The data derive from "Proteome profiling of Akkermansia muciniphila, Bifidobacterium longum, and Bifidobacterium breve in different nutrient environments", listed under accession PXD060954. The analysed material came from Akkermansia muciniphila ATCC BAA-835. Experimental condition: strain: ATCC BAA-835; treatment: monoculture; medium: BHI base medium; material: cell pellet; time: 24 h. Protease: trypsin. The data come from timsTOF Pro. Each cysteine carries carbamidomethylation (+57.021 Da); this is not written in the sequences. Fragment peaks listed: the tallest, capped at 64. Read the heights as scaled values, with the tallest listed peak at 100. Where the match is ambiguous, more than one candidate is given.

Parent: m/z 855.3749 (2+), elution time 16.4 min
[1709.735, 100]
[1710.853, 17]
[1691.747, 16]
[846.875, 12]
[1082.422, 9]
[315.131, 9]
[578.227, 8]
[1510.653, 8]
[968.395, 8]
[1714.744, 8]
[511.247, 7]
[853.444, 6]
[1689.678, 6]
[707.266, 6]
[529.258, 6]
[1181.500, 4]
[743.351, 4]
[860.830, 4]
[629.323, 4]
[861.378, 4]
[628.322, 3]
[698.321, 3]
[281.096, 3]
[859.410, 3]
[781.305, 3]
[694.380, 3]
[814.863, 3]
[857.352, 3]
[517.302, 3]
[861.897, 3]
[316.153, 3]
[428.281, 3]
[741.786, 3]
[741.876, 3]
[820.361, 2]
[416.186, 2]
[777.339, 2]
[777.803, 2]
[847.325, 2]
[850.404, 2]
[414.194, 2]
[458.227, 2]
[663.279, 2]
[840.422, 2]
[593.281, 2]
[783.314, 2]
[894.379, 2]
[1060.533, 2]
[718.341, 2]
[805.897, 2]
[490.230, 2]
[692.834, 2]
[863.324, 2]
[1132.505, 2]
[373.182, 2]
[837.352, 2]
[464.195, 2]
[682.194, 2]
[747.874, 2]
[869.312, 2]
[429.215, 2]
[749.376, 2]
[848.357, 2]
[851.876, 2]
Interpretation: AQDTIVDM(+15.99)LENCER (firm, 99%)
Modifications: oxidation on M8
Formula: C67H112N20O28S2
Calculated monoisotopic mass: 1708.7396 Da
Intensity explained: 54%
From protein: Uncharacterized protein (Amuc_1213, B2URF3)
Protein positions: 95-108
Fragment matches: b3 at 315.13, b4 at 416.19, QDTI internal at 458.23, y3 at 464.20, b5-H2O at 511.25, b5 at 529.26, y4 at 578.23, b6 at 628.32, y11^2 at 698.32, y5 at 707.27, b7 at 743.35, y6 at 820.36, precursor-NH3^2 at 846.88, y8 at 1082.42, b10 at 1132.51, y9 at 1181.50, y12 at 1510.65, precursor at 1709.74